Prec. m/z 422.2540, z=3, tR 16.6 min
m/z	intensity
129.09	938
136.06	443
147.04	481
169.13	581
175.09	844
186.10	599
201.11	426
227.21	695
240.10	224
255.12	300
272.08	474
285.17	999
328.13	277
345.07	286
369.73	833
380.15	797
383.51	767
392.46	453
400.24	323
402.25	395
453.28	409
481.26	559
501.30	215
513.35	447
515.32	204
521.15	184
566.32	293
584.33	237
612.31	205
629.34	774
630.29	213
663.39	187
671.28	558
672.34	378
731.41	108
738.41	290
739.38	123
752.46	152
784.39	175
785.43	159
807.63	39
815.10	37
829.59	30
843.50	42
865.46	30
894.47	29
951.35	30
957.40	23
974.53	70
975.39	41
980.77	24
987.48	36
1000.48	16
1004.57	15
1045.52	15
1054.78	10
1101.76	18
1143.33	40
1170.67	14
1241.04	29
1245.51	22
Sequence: RQPVLSALQPR
Estimated confidence: 0.99
Chemical formula: C55H97N19O15
Monoisotopic mass: 1263.7412 Da
Intensity explained: 37%
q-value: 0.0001
Precursor neutral mass: 1263.740 Da
Identified fragments: 129.09 a1+, 175.09 y1+, 255.12 y2-NH3+, 272.08 y2+, 285.17 b2+, 400.24 y3+, 481.26 b4+, 513.35 y4+, 566.32 a5+ or y5-H2O+, 584.33 y5+, 663.39 b6-H2O+, 671.28 y6+, 752.46 b7+, 784.39 y7+, 865.46 b8+

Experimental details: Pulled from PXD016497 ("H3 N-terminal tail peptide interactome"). Source species: Xenopus laevis. Sample conditions: material: egg extract; extract: biotinylated H3.3 N-terminal tail peptide pull-down, streptavidin beads. Enzyme used for proteolysis: trypsin. Fragment spectra were generated by HCD and measured on Orbitrap Fusion. Fragment m/z values are accurate only to about 0.5.